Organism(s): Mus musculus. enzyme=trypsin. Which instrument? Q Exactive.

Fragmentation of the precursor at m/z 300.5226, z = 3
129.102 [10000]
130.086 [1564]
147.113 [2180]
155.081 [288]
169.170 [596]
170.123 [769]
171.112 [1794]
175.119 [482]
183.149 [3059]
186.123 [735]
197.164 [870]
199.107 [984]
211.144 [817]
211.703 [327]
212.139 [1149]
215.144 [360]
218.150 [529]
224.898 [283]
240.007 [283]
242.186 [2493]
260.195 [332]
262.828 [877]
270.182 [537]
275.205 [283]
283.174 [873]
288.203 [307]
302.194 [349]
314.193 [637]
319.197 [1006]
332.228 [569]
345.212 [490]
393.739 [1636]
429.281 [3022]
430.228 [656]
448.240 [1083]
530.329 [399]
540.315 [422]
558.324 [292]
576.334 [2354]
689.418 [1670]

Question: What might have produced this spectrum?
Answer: LPLKETAK - 99%

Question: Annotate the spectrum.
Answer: 147.113 y1 | 218.150 y2 | 319.197 y3 | 448.240 y4 | 576.334 y5 | 689.418 y6 | 345.212 y6++ | 393.739 y7++ | 262.828 y7+++ | 211.144 b2 | 129.102 y1-H2O | 130.086 y1-NH3 | 430.228 y4-H2O | 558.324 y5-H2O | 183.149 a2